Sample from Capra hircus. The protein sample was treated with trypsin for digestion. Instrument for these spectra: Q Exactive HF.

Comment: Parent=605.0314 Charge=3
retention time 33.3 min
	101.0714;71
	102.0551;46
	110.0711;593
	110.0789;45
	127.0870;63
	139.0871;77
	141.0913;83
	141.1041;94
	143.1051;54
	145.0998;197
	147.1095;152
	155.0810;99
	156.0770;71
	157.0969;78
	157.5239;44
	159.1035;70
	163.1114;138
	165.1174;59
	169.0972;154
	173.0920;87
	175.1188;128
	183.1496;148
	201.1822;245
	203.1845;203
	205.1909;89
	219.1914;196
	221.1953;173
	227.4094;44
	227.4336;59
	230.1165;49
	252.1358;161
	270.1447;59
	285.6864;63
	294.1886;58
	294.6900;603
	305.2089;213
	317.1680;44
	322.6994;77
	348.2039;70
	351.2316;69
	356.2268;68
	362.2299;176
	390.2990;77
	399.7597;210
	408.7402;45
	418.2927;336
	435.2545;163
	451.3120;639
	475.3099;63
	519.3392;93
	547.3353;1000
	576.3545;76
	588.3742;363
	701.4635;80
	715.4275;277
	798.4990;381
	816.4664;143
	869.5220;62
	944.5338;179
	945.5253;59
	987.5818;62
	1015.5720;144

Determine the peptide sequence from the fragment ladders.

Precursor m/z = 605.0314, charge = 3+, neutral mass = 1812.072 Da.

Reading from the C-terminal end, the y series starts at water plus a proton (19.018):
y1 451.3120: +432.2942 = K(+304.21)
y2 588.3742: +137.0622 = H
y3 701.4635: +113.0893 = L/I
y4 798.4990: +97.0355 = P
Mass difference, last y ion to MH+: 1014.58 = a gap of unknown composition

Series: b; read from: N-terminus; start: a proton (1.007):
b1 418.2927: +417.2854 = L/I with the terminal +304.21
b2 547.3353: +129.0426 = E
b4 715.4275: +168.0922 = a gap, perhaps A + P
b5 816.4664: +101.0389 = T
b 944.5338: +128.0674 = a gap, perhaps Q, or A + G
b 1015.5720: +71.0382 = A

Result: (+304.21)-LE<gap 168.0922>T<gap 128.0674>APLHK(+304.21), incomplete where a mass is shown. L = Leu or Ile.

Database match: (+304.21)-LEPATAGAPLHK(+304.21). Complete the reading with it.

The gap of 168.0922 is PA, calculated 168.090.
The gap of 128.0674 is AG, calculated 128.059.
Total: 1812.072 Da calculated, 1812.072 Da from the precursor.

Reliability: high
Annotated peaks: 102.0551 = Imm-E; 110.0711 = Imm-H; 155.0810 = internal AT-18; 169.0972 = internal PA; 173.0920 = internal AT; 270.1447 = internal PAT; 294.6900 = y2^2; 305.2089 = whole tag; 351.2316 = y3^2; 390.2990 = a1; 399.7597 = y4^2; 418.2927 = b1; 451.3120 = y1; 519.3392 = a2; 547.3353 = b2; 576.3545 = y9-18^2; 588.3742 = y2; 701.4635 = y3; 715.4275 = b4; 798.4990 = y4; 816.4664 = b5; 944.5338 = b7; 1015.5720 = b8